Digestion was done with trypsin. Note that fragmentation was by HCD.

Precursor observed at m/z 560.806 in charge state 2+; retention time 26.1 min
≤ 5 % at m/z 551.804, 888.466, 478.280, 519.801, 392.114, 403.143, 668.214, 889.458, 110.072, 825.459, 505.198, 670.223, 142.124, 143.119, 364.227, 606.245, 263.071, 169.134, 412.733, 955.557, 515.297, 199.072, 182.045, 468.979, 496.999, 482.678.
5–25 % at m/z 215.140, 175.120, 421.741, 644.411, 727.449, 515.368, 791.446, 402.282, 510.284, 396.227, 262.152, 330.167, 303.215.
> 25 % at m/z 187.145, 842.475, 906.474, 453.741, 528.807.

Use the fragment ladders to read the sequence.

Precursor m/z 560.806 at 2+ works out to 1119.597 Da neutral mass.

y-ion ladder, read starting at the C-terminus, from H2O plus a proton (19.018):
y1 175.120: +156.102 = R
y2 303.215: +128.095 = K
y3 402.282: +99.067 = V
y4 515.368: +113.086 = L/I
y5 644.411: +129.043 = E
y6 791.446: +147.035 = M(+15.99)
y7 906.474: +115.028 = D
Taking the last y ion from MH+ leaves 214.13 = a gap (could be L/I + T, in either order)

b ladder as read from the N-terminus, with a proton (1.007) as the base:
b2 215.140: +214.133 = a gap (could be L/I + T, in either order)
b3 330.167: +115.027 = D
b5 606.245: +276.078 = a gap (could be E + M(+15.99), in either order)

Putting the steps together: <214.133>DM[+15.9949]ELVKR. This is not a full sequence. Each L may be isoleucine.

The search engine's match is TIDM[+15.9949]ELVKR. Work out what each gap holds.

214.133: TI, 214.132 by calculation
Calculated mass 1119.596 Da; observed 1119.597 Da.

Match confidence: 0.99
Annotation:
175.12  y1
187.15  a2
215.14  b2
263.07  int(DM[+15.9949])
303.22  y2
330.17  b3
364.23  y6-CH4SO^2
392.11  int(DM[+15.9949]E)
396.23  y6^2
402.28  y3
421.74  y7-CH4SO^2
453.74  y7^2
478.28  y8-CH4SO^2
505.20  int(IDM[+15.9949]E)
510.28  y8^2
515.37  y4
528.81  precursor-CH4SO^2
551.80  precursor-H2O^2
606.25  b5
644.41  y5
727.45  y6-CH4SO
791.45  y6
842.48  y7-CH4SO
888.47  y7-H2O
906.47  y7
955.56  y8-CH4SO